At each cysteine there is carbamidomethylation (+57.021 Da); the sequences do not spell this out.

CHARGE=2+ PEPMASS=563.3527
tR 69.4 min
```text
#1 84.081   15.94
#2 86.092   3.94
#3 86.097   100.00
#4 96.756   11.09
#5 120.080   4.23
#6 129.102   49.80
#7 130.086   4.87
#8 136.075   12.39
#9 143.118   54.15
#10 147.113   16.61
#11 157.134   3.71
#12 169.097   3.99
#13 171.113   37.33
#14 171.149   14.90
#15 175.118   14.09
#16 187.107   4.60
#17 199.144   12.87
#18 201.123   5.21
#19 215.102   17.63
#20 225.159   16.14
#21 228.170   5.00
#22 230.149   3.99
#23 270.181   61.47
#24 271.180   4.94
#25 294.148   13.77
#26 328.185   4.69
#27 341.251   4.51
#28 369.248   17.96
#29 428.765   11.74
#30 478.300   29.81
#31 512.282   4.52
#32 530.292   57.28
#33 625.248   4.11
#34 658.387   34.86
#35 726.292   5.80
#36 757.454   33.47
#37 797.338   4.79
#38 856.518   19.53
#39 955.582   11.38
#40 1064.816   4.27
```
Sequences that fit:
#1 GIVVVKPGASAK 99%
Modified residues: none; Formula: C51H92N14O14; Precursor mass error: -0.8 ppm; Share of listed intensity explained: 80%; Bonds covered: 6 of 11; Protein match: Luciferin 4-monooxygenase (TRIADDRAFT_56240, B3RXK3); Location: 460-471; Residues whose order the peaks leave open: G1-I2, P7-A11
Identified fragments: 84.081 -> K-NH3 immonium, 86.097 -> L/I immonium, 129.102 -> y(1)-H2O, 130.086 -> y(1)-NH3, 143.118 -> a(2), 147.113 -> y(1), 171.113 -> b(2), 171.149 -> internal VV-CO, 199.144 -> internal VV, 201.123 -> y(2)-NH3, 228.170 -> internal VK, 270.181 -> b(3), 341.251 -> a(4), 369.248 -> b(4), 428.765 -> y(9) 2+, 478.300 -> y(10) 2+, 512.282 -> y(6)-H2O, 530.292 -> y(6), 658.387 -> y(7), 757.454 -> y(8), 856.518 -> y(9)

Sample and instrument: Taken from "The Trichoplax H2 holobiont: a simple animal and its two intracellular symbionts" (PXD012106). Organism of origin: Trichoplax sp. H2. Experimental condition: material: whole animals. The peptides result from digestion with trypsin. MS instrument: Q Exactive | fragmentation: HCD.